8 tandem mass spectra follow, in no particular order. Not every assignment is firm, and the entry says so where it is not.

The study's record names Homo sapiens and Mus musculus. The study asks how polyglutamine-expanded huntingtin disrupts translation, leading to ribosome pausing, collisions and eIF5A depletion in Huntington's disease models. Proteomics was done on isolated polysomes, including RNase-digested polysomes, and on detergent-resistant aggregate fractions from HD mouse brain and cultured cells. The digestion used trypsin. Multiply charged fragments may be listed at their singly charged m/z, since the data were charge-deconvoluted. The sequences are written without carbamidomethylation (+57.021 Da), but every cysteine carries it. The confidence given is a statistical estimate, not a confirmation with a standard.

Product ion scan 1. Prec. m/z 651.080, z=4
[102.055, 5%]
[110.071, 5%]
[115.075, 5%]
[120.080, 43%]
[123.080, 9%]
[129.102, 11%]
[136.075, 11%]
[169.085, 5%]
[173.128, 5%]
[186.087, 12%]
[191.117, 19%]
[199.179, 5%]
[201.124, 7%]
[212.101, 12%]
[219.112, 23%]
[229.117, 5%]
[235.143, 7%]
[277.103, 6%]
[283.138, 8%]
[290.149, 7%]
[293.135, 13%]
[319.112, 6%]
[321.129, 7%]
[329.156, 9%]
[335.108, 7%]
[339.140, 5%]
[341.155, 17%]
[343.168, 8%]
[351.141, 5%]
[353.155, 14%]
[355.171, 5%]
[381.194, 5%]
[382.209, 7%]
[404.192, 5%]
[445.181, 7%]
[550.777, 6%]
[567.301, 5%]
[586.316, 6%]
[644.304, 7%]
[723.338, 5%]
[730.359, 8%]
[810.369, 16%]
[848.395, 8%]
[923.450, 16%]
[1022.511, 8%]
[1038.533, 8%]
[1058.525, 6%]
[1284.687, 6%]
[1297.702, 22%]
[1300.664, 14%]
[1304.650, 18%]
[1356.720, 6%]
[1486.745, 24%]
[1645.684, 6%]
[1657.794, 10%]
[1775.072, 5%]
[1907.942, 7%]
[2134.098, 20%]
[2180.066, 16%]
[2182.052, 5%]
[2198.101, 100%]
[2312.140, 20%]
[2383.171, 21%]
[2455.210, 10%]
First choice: FAANPNQNKNM[+15.9949]ALLSQLYHSPAR
Certainty: good, 90%
Runners-up: n/a
Taxon: Mus musculus; Precursor neutral mass: 2600.291 Da
Fragment ions:
[102.055, 5%] (n/a)
[110.071, 5%] (H immonium)
[115.075, 5%] (n/a)
[120.080, 43%] (F immonium)
[123.080, 9%] (n/a)
[129.102, 11%] (n/a)
[136.075, 11%] (Y immonium)
[169.085, 5%] (n/a)
[173.128, 5%] (internal LS-CO)
[186.087, 12%] (internal AN)
[191.117, 19%] (a2)
[199.179, 5%] (n/a)
[201.124, 7%] (internal LS)
[212.101, 12%] (internal NP)
[219.112, 23%] (b2)
[229.117, 5%] (n/a)
[235.143, 7%] (n/a)
[277.103, 6%] (n/a)
[283.138, 8%] (internal ANP)
[290.149, 7%] (b3)
[293.135, 13%] (n/a)
[319.112, 6%] (n/a)
[321.129, 7%] (n/a)
[329.156, 9%] (n/a)
[335.108, 7%] (n/a)
[339.140, 5%] (n/a)
[341.155, 17%] (n/a)
[343.168, 8%] (n/a)
[351.141, 5%] (n/a)
[353.155, 14%] (n/a)
[355.171, 5%] (n/a)
[381.194, 5%] (n/a)
[382.209, 7%] (n/a)
[404.192, 5%] (b4)
[445.181, 7%] (n/a)
[550.777, 6%] (n/a)
[567.301, 5%] (y5)
[586.316, 6%] (y10 2+)
[644.304, 7%] (n/a)
[723.338, 5%] (n/a)
[730.359, 8%] (y6)
[810.369, 16%] (n/a)
[848.395, 8%] (n/a)
[923.450, 16%] (n/a)
[1022.511, 8%] (n/a)
[1038.533, 8%] (n/a)
[1058.525, 6%] (y9)
[1284.687, 6%] (y11)
[1297.702, 22%] (n/a)
[1300.664, 14%] (n/a)
[1304.650, 18%] (n/a)
[1356.720, 6%] (n/a)
[1486.745, 24%] (n/a)
[1645.684, 6%] (n/a)
[1657.794, 10%] (n/a)
[1775.072, 5%] (n/a)
[1907.942, 7%] (n/a)
[2134.098, 20%] (y19-CH4SO)
[2180.066, 16%] (y19-H2O)
[2182.052, 5%] (n/a)
[2198.101, 100%] (y19)
[2312.140, 20%] (y20)
[2383.171, 21%] (y21)
[2455.210, 10%] (n/a)

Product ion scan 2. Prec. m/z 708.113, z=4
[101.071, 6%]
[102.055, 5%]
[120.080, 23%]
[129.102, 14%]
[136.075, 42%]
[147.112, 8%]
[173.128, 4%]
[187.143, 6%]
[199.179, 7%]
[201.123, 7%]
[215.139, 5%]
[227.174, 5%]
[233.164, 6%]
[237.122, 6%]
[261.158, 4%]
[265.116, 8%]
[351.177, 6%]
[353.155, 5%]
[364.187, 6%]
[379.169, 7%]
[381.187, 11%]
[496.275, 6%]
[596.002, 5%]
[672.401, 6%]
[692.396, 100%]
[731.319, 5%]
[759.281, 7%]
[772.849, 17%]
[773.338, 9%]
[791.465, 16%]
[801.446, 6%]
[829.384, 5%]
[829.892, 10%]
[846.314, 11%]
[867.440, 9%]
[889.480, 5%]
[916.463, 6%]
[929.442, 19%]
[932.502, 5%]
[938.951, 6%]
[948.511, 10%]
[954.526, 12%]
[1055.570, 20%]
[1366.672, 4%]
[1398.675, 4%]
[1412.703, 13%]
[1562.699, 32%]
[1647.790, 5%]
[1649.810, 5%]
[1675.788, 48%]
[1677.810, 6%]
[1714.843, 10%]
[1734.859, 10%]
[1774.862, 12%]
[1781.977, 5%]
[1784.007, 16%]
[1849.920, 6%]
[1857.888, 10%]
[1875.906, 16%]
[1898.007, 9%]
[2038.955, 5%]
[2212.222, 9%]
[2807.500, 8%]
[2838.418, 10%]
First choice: RNEDEDSPNKLYTLVTYVPVTTFK
Certainty: good, 90%
Runners-up: n/a
Precursor neutral mass: 2828.423 Da
Fragment ions:
[101.071, 6%] (n/a)
[102.055, 5%] (E immonium)
[120.080, 23%] (F immonium)
[129.102, 14%] (y1-H2O)
[136.075, 42%] (Y immonium)
[147.112, 8%] (y1)
[173.128, 4%] (internal VT-CO)
[187.143, 6%] (internal TL-CO)
[199.179, 7%] (n/a)
[201.123, 7%] (internal VT)
[215.139, 5%] (internal TL)
[227.174, 5%] (n/a)
[233.164, 6%] (n/a)
[237.122, 6%] (internal YT-CO)
[261.158, 4%] (n/a)
[265.116, 8%] (internal YT)
[351.177, 6%] (n/a)
[353.155, 5%] (n/a)
[364.187, 6%] (internal VTY)
[379.169, 7%] (n/a)
[381.187, 11%] (n/a)
[496.275, 6%] (y4)
[596.002, 5%] (n/a)
[672.401, 6%] (n/a)
[692.396, 100%] (y6)
[731.319, 5%] (n/a)
[759.281, 7%] (b6)
[772.849, 17%] (b13-H2O 2+)
[773.338, 9%] (b13-NH3 2+)
[791.465, 16%] (y7)
[801.446, 6%] (n/a)
[829.384, 5%] (b14-H2O 2+)
[829.892, 10%] (b14-NH3 2+)
[846.314, 11%] (b7)
[867.440, 9%] (n/a)
[889.480, 5%] (n/a)
[916.463, 6%] (n/a)
[929.442, 19%] (b16-H2O 2+)
[932.502, 5%] (n/a)
[938.951, 6%] (n/a)
[948.511, 10%] (n/a)
[954.526, 12%] (y8)
[1055.570, 20%] (y9)
[1366.672, 4%] (n/a)
[1398.675, 4%] (n/a)
[1412.703, 13%] (n/a)
[1562.699, 32%] (b13)
[1647.790, 5%] (a14)
[1649.810, 5%] (n/a)
[1675.788, 48%] (b14)
[1677.810, 6%] (n/a)
[1714.843, 10%] (n/a)
[1734.859, 10%] (n/a)
[1774.862, 12%] (b15)
[1781.977, 5%] (n/a)
[1784.007, 16%] (n/a)
[1849.920, 6%] (n/a)
[1857.888, 10%] (b16-H2O)
[1875.906, 16%] (b16)
[1898.007, 9%] (n/a)
[2038.955, 5%] (b17)
[2212.222, 9%] (n/a)
[2807.500, 8%] (n/a)
[2838.418, 10%] (n/a)

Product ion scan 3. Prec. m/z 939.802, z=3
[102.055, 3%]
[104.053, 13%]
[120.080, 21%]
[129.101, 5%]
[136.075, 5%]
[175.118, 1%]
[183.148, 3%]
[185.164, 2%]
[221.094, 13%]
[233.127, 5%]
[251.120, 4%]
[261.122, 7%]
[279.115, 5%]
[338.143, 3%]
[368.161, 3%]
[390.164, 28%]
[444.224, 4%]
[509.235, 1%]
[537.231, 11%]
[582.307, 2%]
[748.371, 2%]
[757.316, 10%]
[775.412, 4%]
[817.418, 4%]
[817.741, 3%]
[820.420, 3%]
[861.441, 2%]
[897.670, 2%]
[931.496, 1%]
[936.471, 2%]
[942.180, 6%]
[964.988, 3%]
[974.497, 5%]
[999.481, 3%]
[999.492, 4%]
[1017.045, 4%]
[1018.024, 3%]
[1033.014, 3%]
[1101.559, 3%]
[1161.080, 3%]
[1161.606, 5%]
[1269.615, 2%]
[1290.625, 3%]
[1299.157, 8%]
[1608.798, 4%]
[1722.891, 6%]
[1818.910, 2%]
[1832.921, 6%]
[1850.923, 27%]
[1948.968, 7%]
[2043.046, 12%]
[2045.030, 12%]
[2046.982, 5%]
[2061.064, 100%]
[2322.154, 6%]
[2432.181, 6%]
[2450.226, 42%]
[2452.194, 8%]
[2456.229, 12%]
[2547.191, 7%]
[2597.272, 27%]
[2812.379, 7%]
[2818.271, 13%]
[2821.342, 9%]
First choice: EAHFVRTNGKEPELLEPIPYEFMA
Certainty: good, 90%
Runners-up: n/a
Precursor neutral mass: 2816.384 Da
Fragment ions:
[102.055, 3%] (a1)
[104.053, 13%] (M immonium)
[120.080, 21%] (F immonium)
[129.101, 5%] (n/a)
[136.075, 5%] (Y immonium)
[175.118, 1%] (n/a)
[183.148, 3%] (n/a)
[185.164, 2%] (n/a)
[221.094, 13%] (y2)
[233.127, 5%] (internal PY-CO)
[251.120, 4%] (internal FM-CO)
[261.122, 7%] (internal PY)
[279.115, 5%] (internal FM)
[338.143, 3%] (b3)
[368.161, 3%] (y3)
[390.164, 28%] (internal PYE)
[444.224, 4%] (n/a)
[509.235, 1%] (n/a)
[537.231, 11%] (internal PYEF)
[582.307, 2%] (internal PELLE)
[748.371, 2%] (b13 2+)
[757.316, 10%] (y6)
[775.412, 4%] (n/a)
[817.418, 4%] (n/a)
[817.741, 3%] (n/a)
[820.420, 3%] (n/a)
[861.441, 2%] (b15 2+)
[897.670, 2%] (n/a)
[931.496, 1%] (n/a)
[936.471, 2%] (n/a)
[942.180, 6%] (n/a)
[964.988, 3%] (n/a)
[974.497, 5%] (b17 2+)
[999.481, 3%] (n/a)
[999.492, 4%] (n/a)
[1017.045, 4%] (n/a)
[1018.024, 3%] (n/a)
[1033.014, 3%] (n/a)
[1101.559, 3%] (n/a)
[1161.080, 3%] (b20 2+)
[1161.606, 5%] (n/a)
[1269.615, 2%] (b11)
[1290.625, 3%] (b22-NH3 2+)
[1299.157, 8%] (b22 2+)
[1608.798, 4%] (b14)
[1722.891, 6%] (n/a)
[1818.910, 2%] (n/a)
[1832.921, 6%] (b16-H2O)
[1850.923, 27%] (b16)
[1948.968, 7%] (n/a)
[2043.046, 12%] (b18-H2O)
[2045.030, 12%] (n/a)
[2046.982, 5%] (n/a)
[2061.064, 100%] (b18)
[2322.154, 6%] (n/a)
[2432.181, 6%] (b21-H2O)
[2450.226, 42%] (b21)
[2452.194, 8%] (n/a)
[2456.229, 12%] (n/a)
[2547.191, 7%] (n/a)
[2597.272, 27%] (b22)
[2812.379, 7%] (n/a)
[2818.271, 13%] (n/a)
[2821.342, 9%] (n/a)

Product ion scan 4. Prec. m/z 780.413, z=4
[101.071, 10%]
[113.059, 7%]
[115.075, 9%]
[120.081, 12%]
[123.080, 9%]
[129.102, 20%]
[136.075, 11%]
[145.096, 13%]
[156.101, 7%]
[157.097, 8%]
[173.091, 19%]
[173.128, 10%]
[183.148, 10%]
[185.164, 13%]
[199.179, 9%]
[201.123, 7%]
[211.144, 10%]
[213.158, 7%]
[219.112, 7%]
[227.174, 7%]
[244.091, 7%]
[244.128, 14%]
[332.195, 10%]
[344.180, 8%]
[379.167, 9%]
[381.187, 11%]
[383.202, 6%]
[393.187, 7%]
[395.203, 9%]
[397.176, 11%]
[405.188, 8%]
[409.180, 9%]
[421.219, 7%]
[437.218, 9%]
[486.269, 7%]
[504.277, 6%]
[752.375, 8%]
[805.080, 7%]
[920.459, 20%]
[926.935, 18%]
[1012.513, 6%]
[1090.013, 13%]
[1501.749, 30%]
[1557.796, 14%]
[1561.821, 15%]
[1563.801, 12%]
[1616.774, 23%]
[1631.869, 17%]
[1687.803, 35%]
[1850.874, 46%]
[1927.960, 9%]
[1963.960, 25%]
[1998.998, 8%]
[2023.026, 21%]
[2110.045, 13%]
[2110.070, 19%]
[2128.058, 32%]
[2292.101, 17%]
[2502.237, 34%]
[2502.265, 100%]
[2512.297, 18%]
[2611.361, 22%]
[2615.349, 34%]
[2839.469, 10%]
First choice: TAAFLLPILSQIYADGPGEALRAM[+15.9949]KENGR
Certainty: fair, 80%
Runners-up: TAAFLLPILSQIYSDGPGEALRAMKENGR (speculative, 10%)
More than one peptide fits the precursor and some of the fragments.
Precursor neutral mass: 3117.623 Da
Fragment ions for the leading candidate:
[101.071, 10%] (Q immonium)
[113.059, 7%] (n/a)
[115.075, 9%] (n/a)
[120.081, 12%] (F immonium)
[123.080, 9%] (n/a)
[129.102, 20%] (n/a)
[136.075, 11%] (Y immonium)
[145.096, 13%] (a2)
[156.101, 7%] (n/a)
[157.097, 8%] (n/a)
[173.091, 19%] (b2)
[173.128, 10%] (internal LS-CO)
[183.148, 10%] (internal LP-CO)
[185.164, 13%] (n/a)
[199.179, 9%] (internal LL-CO)
[201.123, 7%] (internal LS)
[211.144, 10%] (internal LP)
[213.158, 7%] (n/a)
[219.112, 7%] (internal AF)
[227.174, 7%] (internal LL)
[244.091, 7%] (internal EN)
[244.128, 14%] (b3)
[332.195, 10%] (internal AFL)
[344.180, 8%] (n/a)
[379.167, 9%] (n/a)
[381.187, 11%] (n/a)
[383.202, 6%] (n/a)
[393.187, 7%] (n/a)
[395.203, 9%] (n/a)
[397.176, 11%] (n/a)
[405.188, 8%] (n/a)
[409.180, 9%] (n/a)
[421.219, 7%] (n/a)
[437.218, 9%] (n/a)
[486.269, 7%] (b5-H2O)
[504.277, 6%] (b5)
[752.375, 8%] (n/a)
[805.080, 7%] (n/a)
[920.459, 20%] (n/a)
[926.935, 18%] (n/a)
[1012.513, 6%] (n/a)
[1090.013, 13%] (n/a)
[1501.749, 30%] (y14)
[1557.796, 14%] (n/a)
[1561.821, 15%] (n/a)
[1563.801, 12%] (n/a)
[1616.774, 23%] (y15)
[1631.869, 17%] (n/a)
[1687.803, 35%] (y16)
[1850.874, 46%] (y17)
[1927.960, 9%] (n/a)
[1963.960, 25%] (y18)
[1998.998, 8%] (n/a)
[2023.026, 21%] (n/a)
[2110.045, 13%] (n/a)
[2110.070, 19%] (n/a)
[2128.058, 32%] (n/a)
[2292.101, 17%] (n/a)
[2502.237, 34%] (n/a)
[2502.265, 100%] (y23)
[2512.297, 18%] (n/a)
[2611.361, 22%] (n/a)
[2615.349, 34%] (y24)
[2839.469, 10%] (n/a)

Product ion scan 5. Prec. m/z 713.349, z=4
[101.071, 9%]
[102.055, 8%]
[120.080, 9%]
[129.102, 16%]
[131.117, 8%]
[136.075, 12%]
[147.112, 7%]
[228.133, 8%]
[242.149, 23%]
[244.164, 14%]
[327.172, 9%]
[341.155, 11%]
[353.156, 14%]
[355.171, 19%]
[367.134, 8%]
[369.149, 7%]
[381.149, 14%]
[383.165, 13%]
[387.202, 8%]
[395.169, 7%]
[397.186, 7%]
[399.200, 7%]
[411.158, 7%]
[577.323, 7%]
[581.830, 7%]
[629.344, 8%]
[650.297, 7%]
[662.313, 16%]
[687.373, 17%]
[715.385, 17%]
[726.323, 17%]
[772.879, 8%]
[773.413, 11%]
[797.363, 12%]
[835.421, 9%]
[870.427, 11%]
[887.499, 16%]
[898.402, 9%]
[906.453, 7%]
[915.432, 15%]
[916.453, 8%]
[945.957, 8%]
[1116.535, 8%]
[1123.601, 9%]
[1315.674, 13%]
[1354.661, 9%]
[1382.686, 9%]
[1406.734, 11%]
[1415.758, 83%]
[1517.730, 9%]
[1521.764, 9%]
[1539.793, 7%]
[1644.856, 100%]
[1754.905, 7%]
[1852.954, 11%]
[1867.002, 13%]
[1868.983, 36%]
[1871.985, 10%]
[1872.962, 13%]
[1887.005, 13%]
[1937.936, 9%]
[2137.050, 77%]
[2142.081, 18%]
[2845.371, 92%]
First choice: VVHKAFVEVNEEGTEAAAATAGM[+15.9949]M[+15.9949]TVR
Certainty: tentative, 60%
Runners-up: n/a
Precursor neutral mass: 2849.367 Da
Fragment ions:
[101.071, 9%] (n/a)
[102.055, 8%] (E immonium)
[120.080, 9%] (F immonium)
[129.102, 16%] (n/a)
[131.117, 8%] (n/a)
[136.075, 12%] (n/a)
[147.112, 7%] (n/a)
[228.133, 8%] (b6 3+)
[242.149, 23%] (n/a)
[244.164, 14%] (n/a)
[327.172, 9%] (n/a)
[341.155, 11%] (n/a)
[353.156, 14%] (n/a)
[355.171, 19%] (n/a)
[367.134, 8%] (n/a)
[369.149, 7%] (n/a)
[381.149, 14%] (n/a)
[383.165, 13%] (n/a)
[387.202, 8%] (n/a)
[395.169, 7%] (n/a)
[397.186, 7%] (n/a)
[399.200, 7%] (n/a)
[411.158, 7%] (n/a)
[577.323, 7%] (n/a)
[581.830, 7%] (n/a)
[629.344, 8%] (n/a)
[650.297, 7%] (n/a)
[662.313, 16%] (n/a)
[687.373, 17%] (n/a)
[715.385, 17%] (n/a)
[726.323, 17%] (y6)
[772.879, 8%] (n/a)
[773.413, 11%] (n/a)
[797.363, 12%] (y7)
[835.421, 9%] (n/a)
[870.427, 11%] (b16 2+)
[887.499, 16%] (n/a)
[898.402, 9%] (y8)
[906.453, 7%] (n/a)
[915.432, 15%] (n/a)
[916.453, 8%] (n/a)
[945.957, 8%] (n/a)
[1116.535, 8%] (n/a)
[1123.601, 9%] (b10)
[1315.674, 13%] (n/a)
[1354.661, 9%] (n/a)
[1382.686, 9%] (n/a)
[1406.734, 11%] (n/a)
[1415.758, 83%] (n/a)
[1517.730, 9%] (n/a)
[1521.764, 9%] (b14-H2O)
[1539.793, 7%] (b14)
[1644.856, 100%] (n/a)
[1754.905, 7%] (n/a)
[1852.954, 11%] (n/a)
[1867.002, 13%] (n/a)
[1868.983, 36%] (n/a)
[1871.985, 10%] (n/a)
[1872.962, 13%] (n/a)
[1887.005, 13%] (n/a)
[1937.936, 9%] (n/a)
[2137.050, 77%] (n/a)
[2142.081, 18%] (n/a)
[2845.371, 92%] (n/a)

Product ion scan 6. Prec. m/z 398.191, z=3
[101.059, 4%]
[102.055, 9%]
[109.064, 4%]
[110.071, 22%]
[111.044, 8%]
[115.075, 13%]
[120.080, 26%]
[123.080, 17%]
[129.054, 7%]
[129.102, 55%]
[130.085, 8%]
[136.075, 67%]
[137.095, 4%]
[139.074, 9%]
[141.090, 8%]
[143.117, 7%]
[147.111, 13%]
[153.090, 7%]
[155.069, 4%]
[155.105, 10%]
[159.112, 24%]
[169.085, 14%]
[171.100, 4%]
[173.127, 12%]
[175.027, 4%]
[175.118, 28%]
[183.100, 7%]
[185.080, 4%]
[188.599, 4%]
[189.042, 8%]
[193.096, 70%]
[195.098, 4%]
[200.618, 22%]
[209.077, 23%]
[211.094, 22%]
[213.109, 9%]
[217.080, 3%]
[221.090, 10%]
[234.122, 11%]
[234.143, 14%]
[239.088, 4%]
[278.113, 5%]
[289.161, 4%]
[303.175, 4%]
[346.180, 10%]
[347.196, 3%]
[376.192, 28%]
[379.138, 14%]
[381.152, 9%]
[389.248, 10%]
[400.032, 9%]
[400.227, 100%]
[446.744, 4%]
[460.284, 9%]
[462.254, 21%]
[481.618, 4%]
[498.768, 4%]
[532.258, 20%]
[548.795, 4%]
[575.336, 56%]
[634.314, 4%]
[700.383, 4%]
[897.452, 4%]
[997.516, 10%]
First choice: DETNYGIPQR
Certainty: fair, 75%
Runners-up: n/a
Precursor neutral mass: 1191.551 Da
Fragment ions:
[101.059, 4%] (n/a)
[102.055, 9%] (E immonium)
[109.064, 4%] (n/a)
[110.071, 22%] (n/a)
[111.044, 8%] (n/a)
[115.075, 13%] (n/a)
[120.080, 26%] (n/a)
[123.080, 17%] (n/a)
[129.054, 7%] (n/a)
[129.102, 55%] (n/a)
[130.085, 8%] (n/a)
[136.075, 67%] (Y immonium)
[137.095, 4%] (n/a)
[139.074, 9%] (n/a)
[141.090, 8%] (n/a)
[143.117, 7%] (n/a)
[147.111, 13%] (n/a)
[153.090, 7%] (n/a)
[155.069, 4%] (n/a)
[155.105, 10%] (n/a)
[159.112, 24%] (n/a)
[169.085, 14%] (n/a)
[171.100, 4%] (n/a)
[173.127, 12%] (n/a)
[175.027, 4%] (n/a)
[175.118, 28%] (y1)
[183.100, 7%] (n/a)
[185.080, 4%] (n/a)
[188.599, 4%] (n/a)
[189.042, 8%] (n/a)
[193.096, 70%] (n/a)
[195.098, 4%] (n/a)
[200.618, 22%] (y3 2+)
[209.077, 23%] (n/a)
[211.094, 22%] (n/a)
[213.109, 9%] (n/a)
[217.080, 3%] (a2)
[221.090, 10%] (n/a)
[234.122, 11%] (n/a)
[234.143, 14%] (n/a)
[239.088, 4%] (n/a)
[278.113, 5%] (n/a)
[289.161, 4%] (n/a)
[303.175, 4%] (y2)
[346.180, 10%] (n/a)
[347.196, 3%] (n/a)
[376.192, 28%] (n/a)
[379.138, 14%] (n/a)
[381.152, 9%] (n/a)
[389.248, 10%] (n/a)
[400.032, 9%] (n/a)
[400.227, 100%] (y3)
[446.744, 4%] (n/a)
[460.284, 9%] (n/a)
[462.254, 21%] (n/a)
[481.618, 4%] (n/a)
[498.768, 4%] (n/a)
[532.258, 20%] (n/a)
[548.795, 4%] (n/a)
[575.336, 56%] (n/a)
[634.314, 4%] (n/a)
[700.383, 4%] (n/a)
[897.452, 4%] (n/a)
[997.516, 10%] (n/a)

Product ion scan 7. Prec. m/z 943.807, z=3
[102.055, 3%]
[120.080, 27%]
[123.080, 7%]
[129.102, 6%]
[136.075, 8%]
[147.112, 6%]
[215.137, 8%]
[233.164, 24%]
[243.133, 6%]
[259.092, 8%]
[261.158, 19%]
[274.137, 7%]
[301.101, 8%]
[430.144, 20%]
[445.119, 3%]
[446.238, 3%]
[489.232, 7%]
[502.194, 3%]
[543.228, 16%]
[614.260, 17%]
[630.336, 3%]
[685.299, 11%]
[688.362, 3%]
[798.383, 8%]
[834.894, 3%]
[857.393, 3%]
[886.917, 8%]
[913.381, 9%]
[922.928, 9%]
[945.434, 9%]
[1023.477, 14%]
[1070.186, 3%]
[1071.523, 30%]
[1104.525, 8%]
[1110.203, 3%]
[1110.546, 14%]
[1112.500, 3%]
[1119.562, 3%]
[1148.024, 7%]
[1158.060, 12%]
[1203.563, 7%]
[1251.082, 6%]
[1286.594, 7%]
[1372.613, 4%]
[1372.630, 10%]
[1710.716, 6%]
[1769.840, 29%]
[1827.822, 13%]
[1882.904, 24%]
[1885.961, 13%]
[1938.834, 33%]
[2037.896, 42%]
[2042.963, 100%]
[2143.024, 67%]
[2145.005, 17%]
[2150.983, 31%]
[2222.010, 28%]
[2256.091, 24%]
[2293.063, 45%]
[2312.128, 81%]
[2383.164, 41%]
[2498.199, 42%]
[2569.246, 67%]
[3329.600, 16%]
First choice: LFADAGLVCITSFISPYTQDRNNAR
Certainty: good, 90%
Runners-up: n/a
Precursor neutral mass: 2828.399 Da
Fragment ions:
[102.055, 3%] (n/a)
[120.080, 27%] (F immonium)
[123.080, 7%] (n/a)
[129.102, 6%] (n/a)
[136.075, 8%] (Y immonium)
[147.112, 6%] (n/a)
[215.137, 8%] (internal IT)
[233.164, 24%] (a2)
[243.133, 6%] (n/a)
[259.092, 8%] (n/a)
[261.158, 19%] (b2)
[274.137, 7%] (n/a)
[301.101, 8%] (n/a)
[430.144, 20%] (n/a)
[445.119, 3%] (n/a)
[446.238, 3%] (n/a)
[489.232, 7%] (n/a)
[502.194, 3%] (n/a)
[543.228, 16%] (n/a)
[614.260, 17%] (n/a)
[630.336, 3%] (y5)
[685.299, 11%] (n/a)
[688.362, 3%] (b7)
[798.383, 8%] (n/a)
[834.894, 3%] (y14 2+)
[857.393, 3%] (n/a)
[886.917, 8%] (n/a)
[913.381, 9%] (n/a)
[922.928, 9%] (n/a)
[945.434, 9%] (n/a)
[1023.477, 14%] (n/a)
[1070.186, 3%] (n/a)
[1071.523, 30%] (y18 2+)
[1104.525, 8%] (n/a)
[1110.203, 3%] (n/a)
[1110.546, 14%] (n/a)
[1112.500, 3%] (n/a)
[1119.562, 3%] (y19-NH3 2+)
[1148.024, 7%] (n/a)
[1158.060, 12%] (n/a)
[1203.563, 7%] (n/a)
[1251.082, 6%] (n/a)
[1286.594, 7%] (n/a)
[1372.613, 4%] (n/a)
[1372.630, 10%] (n/a)
[1710.716, 6%] (n/a)
[1769.840, 29%] (y15)
[1827.822, 13%] (n/a)
[1882.904, 24%] (y16)
[1885.961, 13%] (n/a)
[1938.834, 33%] (n/a)
[2037.896, 42%] (n/a)
[2042.963, 100%] (y17)
[2143.024, 67%] (n/a)
[2145.005, 17%] (n/a)
[2150.983, 31%] (n/a)
[2222.010, 28%] (n/a)
[2256.091, 24%] (n/a)
[2293.063, 45%] (n/a)
[2312.128, 81%] (y20)
[2383.164, 41%] (y21)
[2498.199, 42%] (y22)
[2569.246, 67%] (y23)
[3329.600, 16%] (n/a)

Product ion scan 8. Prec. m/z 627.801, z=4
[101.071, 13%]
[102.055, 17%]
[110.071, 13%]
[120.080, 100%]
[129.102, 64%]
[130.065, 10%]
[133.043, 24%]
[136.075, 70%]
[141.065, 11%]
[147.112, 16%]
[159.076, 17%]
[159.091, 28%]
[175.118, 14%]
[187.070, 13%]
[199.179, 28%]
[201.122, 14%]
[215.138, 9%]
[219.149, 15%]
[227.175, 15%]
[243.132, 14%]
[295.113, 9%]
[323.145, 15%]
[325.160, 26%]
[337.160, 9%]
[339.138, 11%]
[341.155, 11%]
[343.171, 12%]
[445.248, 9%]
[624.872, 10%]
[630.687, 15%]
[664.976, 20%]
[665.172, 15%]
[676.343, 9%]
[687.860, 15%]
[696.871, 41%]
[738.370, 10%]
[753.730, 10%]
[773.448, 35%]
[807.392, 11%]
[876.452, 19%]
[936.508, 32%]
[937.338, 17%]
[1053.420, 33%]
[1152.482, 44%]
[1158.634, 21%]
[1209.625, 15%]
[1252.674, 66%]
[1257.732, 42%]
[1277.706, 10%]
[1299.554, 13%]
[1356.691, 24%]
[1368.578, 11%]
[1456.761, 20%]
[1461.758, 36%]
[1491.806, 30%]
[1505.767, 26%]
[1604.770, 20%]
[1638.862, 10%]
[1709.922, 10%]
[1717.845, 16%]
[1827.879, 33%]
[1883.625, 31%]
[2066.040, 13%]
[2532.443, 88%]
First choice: M[+15.9949]NCDRVFNVFCLYGNVEKVK
Certainty: good, 90%
Runners-up: n/a
Precursor neutral mass: 2507.175 Da
Fragment ions:
[101.071, 13%] (n/a)
[102.055, 17%] (E immonium)
[110.071, 13%] (n/a)
[120.080, 100%] (F immonium)
[129.102, 64%] (y1-H2O)
[130.065, 10%] (n/a)
[133.043, 24%] (C(cam) immonium)
[136.075, 70%] (Y immonium)
[141.065, 11%] (n/a)
[147.112, 16%] (y1)
[159.076, 17%] (n/a)
[159.091, 28%] (n/a)
[175.118, 14%] (n/a)
[187.070, 13%] (n/a)
[199.179, 28%] (n/a)
[201.122, 14%] (n/a)
[215.138, 9%] (n/a)
[219.149, 15%] (n/a)
[227.175, 15%] (n/a)
[243.132, 14%] (n/a)
[295.113, 9%] (n/a)
[323.145, 15%] (n/a)
[325.160, 26%] (n/a)
[337.160, 9%] (n/a)
[339.138, 11%] (n/a)
[341.155, 11%] (n/a)
[343.171, 12%] (n/a)
[445.248, 9%] (n/a)
[624.872, 10%] (n/a)
[630.687, 15%] (n/a)
[664.976, 20%] (n/a)
[665.172, 15%] (n/a)
[676.343, 9%] (n/a)
[687.860, 15%] (n/a)
[696.871, 41%] (n/a)
[738.370, 10%] (n/a)
[753.730, 10%] (n/a)
[773.448, 35%] (y7)
[807.392, 11%] (n/a)
[876.452, 19%] (n/a)
[936.508, 32%] (y8)
[937.338, 17%] (n/a)
[1053.420, 33%] (b8)
[1152.482, 44%] (b9)
[1158.634, 21%] (n/a)
[1209.625, 15%] (y10)
[1252.674, 66%] (n/a)
[1257.732, 42%] (n/a)
[1277.706, 10%] (n/a)
[1299.554, 13%] (b10)
[1356.691, 24%] (y11)
[1368.578, 11%] (n/a)
[1456.761, 20%] (n/a)
[1461.758, 36%] (n/a)
[1491.806, 30%] (n/a)
[1505.767, 26%] (n/a)
[1604.770, 20%] (n/a)
[1638.862, 10%] (n/a)
[1709.922, 10%] (n/a)
[1717.845, 16%] (n/a)
[1827.879, 33%] (n/a)
[1883.625, 31%] (n/a)
[2066.040, 13%] (n/a)
[2532.443, 88%] (n/a)